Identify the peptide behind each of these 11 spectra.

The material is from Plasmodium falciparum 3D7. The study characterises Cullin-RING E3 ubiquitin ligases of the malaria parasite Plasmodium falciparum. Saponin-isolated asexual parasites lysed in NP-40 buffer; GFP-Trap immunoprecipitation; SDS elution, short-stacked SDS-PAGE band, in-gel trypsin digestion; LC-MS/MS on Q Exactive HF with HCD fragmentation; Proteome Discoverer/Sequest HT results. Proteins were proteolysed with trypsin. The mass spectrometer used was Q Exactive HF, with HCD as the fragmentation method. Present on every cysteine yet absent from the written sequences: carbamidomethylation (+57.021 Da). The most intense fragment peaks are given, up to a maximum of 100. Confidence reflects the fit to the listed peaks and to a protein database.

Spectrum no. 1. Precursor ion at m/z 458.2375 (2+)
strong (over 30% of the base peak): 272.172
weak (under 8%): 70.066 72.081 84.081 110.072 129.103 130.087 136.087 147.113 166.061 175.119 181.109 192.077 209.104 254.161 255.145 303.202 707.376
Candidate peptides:
* AHSSMVGVK: 90%
PTMs: none
Mass error: -4.3 ppm
Explained intensity: 17%
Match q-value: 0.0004
Protein match: Phosphoglycerate kinase (PGK, P27362)
Organism: Plasmodium falciparum
Order taken from the database: A1-H2, S3-V6, G7-V8
Fragment annotation: 147.113 y1 | 303.202 y3 | 707.376 y7 | 209.104 b2 | 129.103 y1-H2O | 130.087 y1-NH3 | 181.109 a2 | 72.081 imm. V | 84.081 imm. K-NH3 | 110.072 imm. H

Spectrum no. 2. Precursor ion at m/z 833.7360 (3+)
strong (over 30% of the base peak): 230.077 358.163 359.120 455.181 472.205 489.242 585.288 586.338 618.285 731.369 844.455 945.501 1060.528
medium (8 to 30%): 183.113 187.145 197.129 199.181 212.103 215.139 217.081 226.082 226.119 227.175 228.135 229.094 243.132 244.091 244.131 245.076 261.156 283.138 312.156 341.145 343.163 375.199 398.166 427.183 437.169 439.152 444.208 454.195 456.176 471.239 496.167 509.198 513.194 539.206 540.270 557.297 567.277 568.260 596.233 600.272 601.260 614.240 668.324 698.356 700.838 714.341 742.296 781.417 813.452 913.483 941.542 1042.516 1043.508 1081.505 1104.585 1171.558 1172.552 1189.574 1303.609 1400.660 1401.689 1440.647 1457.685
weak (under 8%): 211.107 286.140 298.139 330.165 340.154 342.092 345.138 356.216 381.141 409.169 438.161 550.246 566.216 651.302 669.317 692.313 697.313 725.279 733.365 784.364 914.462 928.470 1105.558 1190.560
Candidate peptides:
* INDELLTDQGPNEDTLLENNNK: 99%
PTMs: none
Mass error: +3.6 ppm
Explained intensity: 76%
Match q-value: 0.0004
Protein match: Rhoptry-associated membrane antigen (PF3D7_0707300, C0H4M0)
Organism: Plasmodium falciparum
Order taken from the database: I1-N2, L6-Q9, N21-K22
Fragment annotation: 261.156 y2 | 375.199 y3 | 489.242 y4 | 618.285 y5 | 731.369 y6 | 844.455 y7 | 945.501 y8 | 1060.528 y9 | 1189.574 y10 | 1303.609 y11 | 1400.660 y12 | 700.838 y12²⁺ | 1457.685 y13 | 228.135 b2 | 343.163 b3 | 472.205 b4 | 585.288 b5 | 1042.516 b9 | 244.131 y2-NH3 | 600.272 y5-H2O | 601.260 y5-NH3 | 714.341 y6-NH3 | 928.470 y8-NH3 | 1043.508 y9-NH3 | 1171.558 y10-H2O | 1172.552 y10-NH3 | 784.364 y14-H2O²⁺ | 211.107 b2-NH3 | 454.195 b4-H2O | 455.181 b4-NH3 | 567.277 b5-H2O | 568.260 b5-NH3 | 781.417 b7-H2O | 444.208 a4 | 557.297 a5 | 187.145 internal-LT-CO | 197.129 internal-LT-H2O | 199.181 internal-LL-CO | 212.103 internal-PN | 215.139 internal-LT | 217.081 internal-TD | 227.175 internal-LL | 229.094 internal-NN | 230.077 internal-ND | 243.132 internal-EL | 244.091 internal-DQ | 245.076 internal-DE | 283.138 internal-QGP | 312.156 internal-LTD-H2O | 330.165 internal-LTD | 341.145 internal-PNE | 345.138 internal-TDQ | 356.216 internal-ELL | 358.163 internal-DEL | 359.120 internal-NDE | 398.166 internal-DQGP | 456.176 internal-PNED

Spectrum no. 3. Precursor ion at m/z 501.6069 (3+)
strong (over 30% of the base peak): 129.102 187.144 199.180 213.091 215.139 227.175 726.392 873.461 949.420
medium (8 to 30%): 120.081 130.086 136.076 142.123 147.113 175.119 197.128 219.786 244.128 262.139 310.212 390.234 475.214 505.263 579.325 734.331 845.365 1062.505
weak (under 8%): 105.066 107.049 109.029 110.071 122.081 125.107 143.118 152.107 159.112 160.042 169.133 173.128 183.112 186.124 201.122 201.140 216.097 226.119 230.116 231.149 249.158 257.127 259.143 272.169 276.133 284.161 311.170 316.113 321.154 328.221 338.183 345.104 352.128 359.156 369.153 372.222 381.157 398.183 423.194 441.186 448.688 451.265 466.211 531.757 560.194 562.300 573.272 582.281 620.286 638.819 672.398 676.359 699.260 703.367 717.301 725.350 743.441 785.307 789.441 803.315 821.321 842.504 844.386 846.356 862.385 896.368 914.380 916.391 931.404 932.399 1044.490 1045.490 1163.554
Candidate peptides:
* LLLTLSQNDDKDK: 99%
PTMs: none
Mass error: +0.1 ppm
Explained intensity: 47%
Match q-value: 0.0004
Protein match: Rhoptry protein (PF3D7_1229300, Q8I5C6)
Organism: Plasmodium falciparum
Order taken from the database: none
Fragment annotation: 147.113 y1 | 262.139 y2 | 390.234 y3 | 505.263 y4 | 620.286 y5 | 734.331 y6 | 862.385 y7 | 949.420 y8 | 475.214 y8²⁺ | 1062.505 y9 | 531.757 y9²⁺ | 1163.554 y10 | 582.281 y10²⁺ | 638.819 y11²⁺ | 227.175 b2 | 129.102 y1-H2O | 130.086 y1-NH3 | 244.128 y2-H2O | 372.222 y3-H2O | 717.301 y6-NH3 | 359.156 y6-NH3²⁺ | 844.386 y7-H2O | 845.365 y7-NH3 | 931.404 y8-H2O | 932.399 y8-NH3 | 466.211 y8-H2O²⁺ | 1044.490 y9-H2O | 573.272 y10-H2O²⁺ | 199.180 a2 | 310.212 internal-LLT-H2O | 328.221 internal-LLT | 345.104 internal-NDD | 1045.490 y9-H2O isotope

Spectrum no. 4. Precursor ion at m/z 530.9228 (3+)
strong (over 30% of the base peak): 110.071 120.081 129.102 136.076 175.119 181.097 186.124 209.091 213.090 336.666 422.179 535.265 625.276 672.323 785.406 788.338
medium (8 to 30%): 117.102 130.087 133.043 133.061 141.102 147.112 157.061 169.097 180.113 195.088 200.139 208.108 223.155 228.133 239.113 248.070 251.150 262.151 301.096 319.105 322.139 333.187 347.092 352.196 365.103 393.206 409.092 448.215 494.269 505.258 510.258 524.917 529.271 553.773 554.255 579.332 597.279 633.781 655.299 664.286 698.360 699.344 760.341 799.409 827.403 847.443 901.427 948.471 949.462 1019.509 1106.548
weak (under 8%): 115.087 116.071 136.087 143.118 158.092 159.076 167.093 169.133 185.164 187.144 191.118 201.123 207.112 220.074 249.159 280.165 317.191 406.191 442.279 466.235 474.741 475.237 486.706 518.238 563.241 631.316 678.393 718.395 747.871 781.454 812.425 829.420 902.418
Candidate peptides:
* QPVCSAYLHLCSR: 99%
PTMs: only the fixed ones
Mass error: +1.4 ppm
Explained intensity: 54%
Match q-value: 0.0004
Protein match: High molecular weight rhoptry protein 2 (RhopH2, C0H571)
Organism: Plasmodium falciparum
Order taken from the database: Q1-C4
Fragment annotation: 175.119 y1 | 262.151 y2 | 422.179 y3 | 535.265 y4 | 672.323 y5 | 336.666 y5²⁺ | 785.406 y6 | 393.206 y6²⁺ | 948.471 y7 | 474.741 y7²⁺ | 1019.509 y8 | 510.258 y8²⁺ | 1106.548 y9 | 553.773 y9²⁺ | 158.092 y1-NH3 | 518.238 y4-NH3 | 655.299 y5-NH3 | 208.108 b2-H2O | 209.091 b2-NH3 | 625.276 b6-H2O | 788.338 b7-H2O | 901.427 b8-H2O | 524.917 precursor-H2O³⁺ | 159.076 internal-SA | 220.074 internal-CS-CO | 223.155 internal-LH-CO | 248.070 internal-CS | 251.150 internal-LH | 301.096 internal-CSA-H2O | 319.105 internal-CSA | 322.139 internal-SAY | 110.071 imm. H | 133.043 imm. C(cam) | 136.076 imm. Y

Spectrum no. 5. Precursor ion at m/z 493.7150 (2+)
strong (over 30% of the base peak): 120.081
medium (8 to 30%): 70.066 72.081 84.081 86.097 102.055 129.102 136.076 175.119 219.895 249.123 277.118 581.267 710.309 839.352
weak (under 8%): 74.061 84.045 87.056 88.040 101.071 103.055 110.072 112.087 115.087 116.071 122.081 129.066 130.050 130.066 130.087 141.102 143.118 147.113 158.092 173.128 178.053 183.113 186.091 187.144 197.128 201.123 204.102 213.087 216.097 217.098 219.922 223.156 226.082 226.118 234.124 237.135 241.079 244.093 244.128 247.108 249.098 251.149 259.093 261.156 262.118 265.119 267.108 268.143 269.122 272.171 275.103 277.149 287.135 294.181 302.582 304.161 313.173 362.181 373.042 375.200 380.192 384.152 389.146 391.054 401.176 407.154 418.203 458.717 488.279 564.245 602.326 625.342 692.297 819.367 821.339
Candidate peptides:
* FEEYNER: 99%
PTMs: none
Mass error: +1.3 ppm
Explained intensity: 59%
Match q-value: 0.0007
Order taken from the database: none
Fragment annotation: 175.119 y1 | 304.161 y2 | 418.203 y3 | 581.267 y4 | 710.309 y5 | 839.352 y6 | 277.118 b2 | 158.092 y1-NH3 | 287.135 y2-NH3 | 401.176 y3-NH3 | 564.245 y4-NH3 | 692.297 y5-H2O | 821.339 y6-H2O | 249.123 a2 | 216.097 internal-NE-CO | 226.082 internal-NE-H2O | 241.079 internal-EE-H2O | 244.093 internal-NE | 259.093 internal-EE | 389.146 internal-EYN-H2O | 407.154 internal-EYN | 84.045 imm. E-H2O | 87.056 imm. N | 102.055 imm. E | 112.087 imm. R-NH3 | 120.081 imm. F | 136.076 imm. Y

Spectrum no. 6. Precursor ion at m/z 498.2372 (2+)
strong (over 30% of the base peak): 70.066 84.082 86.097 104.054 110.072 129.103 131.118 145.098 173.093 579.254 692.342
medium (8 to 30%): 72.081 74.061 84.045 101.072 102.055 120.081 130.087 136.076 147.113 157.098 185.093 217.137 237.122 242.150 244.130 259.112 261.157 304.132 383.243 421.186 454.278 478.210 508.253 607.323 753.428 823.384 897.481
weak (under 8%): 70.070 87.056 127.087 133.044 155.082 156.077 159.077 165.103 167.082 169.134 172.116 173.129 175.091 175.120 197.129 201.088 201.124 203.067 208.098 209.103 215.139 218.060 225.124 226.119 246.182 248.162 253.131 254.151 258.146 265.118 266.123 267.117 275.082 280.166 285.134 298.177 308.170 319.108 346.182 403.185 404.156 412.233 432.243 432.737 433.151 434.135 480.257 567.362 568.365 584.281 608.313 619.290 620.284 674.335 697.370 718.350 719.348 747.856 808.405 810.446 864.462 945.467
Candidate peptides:
* TAMLTGCNK: 99%
PTMs: only the fixed ones
Mass error: +2.3 ppm
Explained intensity: 54%
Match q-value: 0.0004
Protein match: Heat shock protein 60 (PF3D7_1015600, Q8IJN9)
Organism: Plasmodium falciparum
Order taken from the database: T1-A2
Fragment annotation: 147.113 y1 | 261.157 y2 | 421.186 y3 | 478.210 y4 | 579.254 y5 | 692.342 y6 | 823.384 y7 | 173.093 b2 | 304.132 b3 | 129.103 y1-H2O | 130.087 y1-NH3 | 244.130 y2-NH3 | 674.335 y6-H2O | 403.185 y7-H2O²⁺ | 155.082 b2-H2O | 74.061 a1 | 145.098 a2 | 159.077 internal-TG | 197.129 internal-LT-H2O | 215.139 internal-LT | 218.060 internal-GC | 275.082 internal-CN | 319.108 internal-TGC | 346.182 internal-MLT | 433.151 internal-TGCN | 84.082 imm. K-NH3 | 86.097 imm. L/I | 87.056 imm. N | 104.054 imm. M | 133.044 imm. C(cam)

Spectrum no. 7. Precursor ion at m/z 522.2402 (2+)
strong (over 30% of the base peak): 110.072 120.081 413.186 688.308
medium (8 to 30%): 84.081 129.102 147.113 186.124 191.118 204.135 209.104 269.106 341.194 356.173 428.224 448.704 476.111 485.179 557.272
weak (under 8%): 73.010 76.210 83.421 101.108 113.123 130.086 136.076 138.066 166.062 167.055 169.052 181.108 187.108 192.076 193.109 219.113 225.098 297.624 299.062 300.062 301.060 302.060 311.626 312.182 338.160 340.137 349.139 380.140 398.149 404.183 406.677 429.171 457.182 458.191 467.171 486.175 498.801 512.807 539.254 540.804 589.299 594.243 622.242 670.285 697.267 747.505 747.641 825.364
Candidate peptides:
* FAHMESHGK: 99%
PTMs: none
Mass error: +0.4 ppm
Explained intensity: 76%
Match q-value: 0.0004
Protein match: Uncharacterized protein (PF3D7_1353100, Q8IDG9)
Organism: Plasmodium falciparum
Order taken from the database: none
Fragment annotation: 147.113 y1 | 204.135 y2 | 341.194 y3 | 428.224 y4 | 557.272 y5 | 688.308 y6 | 825.364 y7 | 413.186 y7²⁺ | 448.704 y8²⁺ | 219.113 b2 | 356.173 b3 | 129.102 y1-H2O | 130.086 y1-NH3 | 186.124 y2-H2O | 187.108 y2-NH3 | 539.254 y5-H2O | 404.183 y7-H2O²⁺ | 338.160 b3-H2O | 191.118 a2 | 181.108 internal-AH-CO | 209.104 internal-AH | 225.098 internal-SH | 269.106 internal-HM | 380.140 internal-HME-H2O | 398.149 internal-HME | 485.179 internal-HMES | 84.081 imm. K-NH3 | 101.108 imm. K | 110.072 imm. H | 120.081 imm. F

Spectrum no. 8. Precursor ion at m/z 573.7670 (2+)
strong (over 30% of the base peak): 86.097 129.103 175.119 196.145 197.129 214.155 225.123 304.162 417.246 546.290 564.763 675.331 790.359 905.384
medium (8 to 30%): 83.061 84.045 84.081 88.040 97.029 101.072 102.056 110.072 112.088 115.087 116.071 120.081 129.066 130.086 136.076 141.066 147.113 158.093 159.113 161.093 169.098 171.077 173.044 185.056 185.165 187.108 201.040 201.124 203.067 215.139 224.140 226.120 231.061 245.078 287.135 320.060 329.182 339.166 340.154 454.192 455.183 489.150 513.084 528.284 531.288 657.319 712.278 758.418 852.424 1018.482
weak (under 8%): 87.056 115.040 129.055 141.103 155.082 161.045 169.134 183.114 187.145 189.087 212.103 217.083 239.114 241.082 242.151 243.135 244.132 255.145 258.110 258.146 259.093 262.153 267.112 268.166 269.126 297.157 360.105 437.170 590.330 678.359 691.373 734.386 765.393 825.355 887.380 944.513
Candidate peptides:
* QLDDEEIER: 99%
PTMs: none
Mass error: -0.5 ppm
Explained intensity: 54%
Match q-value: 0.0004
Protein match: High molecular weight rhoptry protein 2 (RhopH2, C0H571)
Organism: Plasmodium falciparum
Order taken from the database: Q1-L2
Fragment annotation: 175.119 y1 | 304.162 y2 | 417.246 y3 | 546.290 y4 | 675.331 y5 | 790.359 y6 | 905.384 y7 | 242.151 b2 | 158.093 y1-NH3 | 287.135 y2-NH3 | 528.284 y4-H2O | 657.319 y5-H2O | 887.380 y7-H2O | 224.140 b2-H2O | 225.123 b2-NH3 | 339.166 b3-H2O | 340.154 b3-NH3 | 454.192 b4-H2O | 712.278 b6-H2O | 101.072 a1 | 214.155 a2 | 329.182 a3 | 564.763 precursor-H2O²⁺ | 203.067 internal-DD-CO | 215.139 internal-EI-CO | 217.083 internal-DE-CO | 231.061 internal-DD | 241.082 internal-EE-H2O | 243.135 internal-EI | 245.078 internal-DE | 259.093 internal-EE | 360.105 internal-DDE | 489.150 internal-DDEE | 84.045 imm. E-H2O | 86.097 imm. L/I | 88.040 imm. D | 102.056 imm. E | 112.088 imm. R-NH3

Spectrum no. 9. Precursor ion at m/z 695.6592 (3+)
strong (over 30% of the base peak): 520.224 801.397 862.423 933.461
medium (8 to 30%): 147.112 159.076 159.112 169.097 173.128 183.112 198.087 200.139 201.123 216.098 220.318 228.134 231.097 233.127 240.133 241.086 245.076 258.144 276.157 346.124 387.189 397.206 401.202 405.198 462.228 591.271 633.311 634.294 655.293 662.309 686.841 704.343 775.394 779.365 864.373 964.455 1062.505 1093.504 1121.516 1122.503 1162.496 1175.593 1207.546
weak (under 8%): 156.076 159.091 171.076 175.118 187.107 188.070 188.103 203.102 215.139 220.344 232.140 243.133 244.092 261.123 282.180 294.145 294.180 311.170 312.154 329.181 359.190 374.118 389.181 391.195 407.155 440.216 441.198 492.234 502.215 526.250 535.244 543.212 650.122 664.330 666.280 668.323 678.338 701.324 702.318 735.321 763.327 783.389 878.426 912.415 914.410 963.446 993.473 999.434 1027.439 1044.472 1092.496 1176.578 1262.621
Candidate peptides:
* ASVTEDFKNEYPAIDEEK: 99%
PTMs: none
Mass error: -1.4 ppm
Explained intensity: 42%
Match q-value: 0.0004
Protein match: Uncharacterized protein (PF3D7_1135400, Q8II11)
Organism: Plasmodium falciparum
Order taken from the database: A1-S2, E5-F7
Fragment annotation: 147.112 y1 | 276.157 y2 | 405.198 y3 | 203.102 y3²⁺ | 520.224 y4 | 633.311 y5 | 704.343 y6 | 801.397 y7 | 401.202 y7²⁺ | 964.455 y8 | 1093.504 y9 | 1207.546 y10 | 668.323 y11²⁺ | 914.410 y15²⁺ | 159.076 b2 | 258.144 b3 | 359.190 b4 | 878.426 b8 | 1121.516 b10 | 387.189 y3-H2O | 502.215 y4-H2O | 240.133 b3-H2O | 282.180 internal-PAI | 346.124 internal-TED | 374.118 internal-DEE | 391.195 internal-DFK | 397.206 internal-PAID | 407.155 internal-NEY | 526.250 internal-PAIDE | 655.293 internal-PAIDEE

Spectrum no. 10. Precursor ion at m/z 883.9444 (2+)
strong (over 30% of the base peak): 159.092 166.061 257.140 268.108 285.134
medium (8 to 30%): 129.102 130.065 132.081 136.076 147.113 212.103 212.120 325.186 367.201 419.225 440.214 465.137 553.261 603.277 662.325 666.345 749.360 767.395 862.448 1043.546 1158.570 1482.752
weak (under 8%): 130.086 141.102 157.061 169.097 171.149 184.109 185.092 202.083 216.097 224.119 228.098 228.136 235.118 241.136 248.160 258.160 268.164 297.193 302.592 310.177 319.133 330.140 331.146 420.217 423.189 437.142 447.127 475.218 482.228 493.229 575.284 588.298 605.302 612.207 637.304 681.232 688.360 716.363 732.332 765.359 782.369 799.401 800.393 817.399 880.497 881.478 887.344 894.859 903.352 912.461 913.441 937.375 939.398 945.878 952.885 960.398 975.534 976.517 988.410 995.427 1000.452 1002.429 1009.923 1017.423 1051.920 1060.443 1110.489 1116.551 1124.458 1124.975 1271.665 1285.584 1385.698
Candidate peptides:
* FHPNIDYLTLADGYK: 99%
PTMs: none
Mass error: +3.8 ppm
Explained intensity: 39%
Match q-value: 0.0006
Protein match: Rhoptry-associated protein 1 (PF3D7_1410400, Q8ILZ1)
Organism: Plasmodium falciparum
Order taken from the database: F1-H2, Y7-L8
Fragment annotation: 147.113 y1 | 310.177 y2 | 367.201 y3 | 482.228 y4 | 553.261 y5 | 666.345 y6 | 767.395 y7 | 1043.546 y9 | 1158.570 y10 | 1271.665 y11 | 1385.698 y12 | 1482.752 y13 | 285.134 b2 | 129.102 y1-H2O | 130.086 y1-NH3 | 257.140 a2 | 325.186 internal-PNI | 440.214 internal-PNID | 493.229 internal-DYLT | 603.277 internal-PNIDY | 716.363 internal-PNIDYL | 136.076 imm. Y

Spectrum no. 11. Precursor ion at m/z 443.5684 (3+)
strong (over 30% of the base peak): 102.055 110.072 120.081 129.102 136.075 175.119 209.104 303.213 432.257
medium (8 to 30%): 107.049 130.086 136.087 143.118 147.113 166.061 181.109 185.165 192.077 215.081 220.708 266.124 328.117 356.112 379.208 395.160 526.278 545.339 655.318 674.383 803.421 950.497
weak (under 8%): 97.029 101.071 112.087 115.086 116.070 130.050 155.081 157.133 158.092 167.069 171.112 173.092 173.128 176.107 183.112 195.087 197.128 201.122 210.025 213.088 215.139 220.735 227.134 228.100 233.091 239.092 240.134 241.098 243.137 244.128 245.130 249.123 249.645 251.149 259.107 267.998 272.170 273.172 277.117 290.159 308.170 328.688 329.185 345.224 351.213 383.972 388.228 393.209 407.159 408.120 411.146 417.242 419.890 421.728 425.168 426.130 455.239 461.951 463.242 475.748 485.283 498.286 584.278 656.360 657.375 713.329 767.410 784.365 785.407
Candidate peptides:
* AHGLFEEIEKR: 99%
PTMs: none
Mass error: -3.8 ppm
Explained intensity: 58%
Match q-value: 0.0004
Protein match: Uncharacterized protein (PF3D7_0702500, Q8IC42)
Organism: Plasmodium falciparum
Order taken from the database: none
Fragment annotation: 175.119 y1 | 303.213 y2 | 432.257 y3 | 545.339 y4 | 273.172 y4²⁺ | 674.383 y5 | 803.421 y6 | 950.497 y7 | 475.748 y7²⁺ | 419.890 y10³⁺ | 209.104 b2 | 266.124 b3 | 379.208 b4 | 526.278 b5 | 655.318 b6 | 784.365 b7 | 158.092 y1-NH3 | 328.688 y5-H2O²⁺ | 329.185 y5-NH3²⁺ | 785.407 y6-H2O | 393.209 y6-H2O²⁺ | 181.109 a2 | 351.213 a4 | 143.118 internal-GL-CO | 171.112 internal-GL | 195.087 internal-HG | 249.123 internal-FE-CO | 259.107 internal-FE-H2O | 277.117 internal-FE | 308.170 internal-HGL | 455.239 internal-HGLF | 102.055 imm. E | 110.072 imm. H | 112.087 imm. R-NH3 | 120.081 imm. F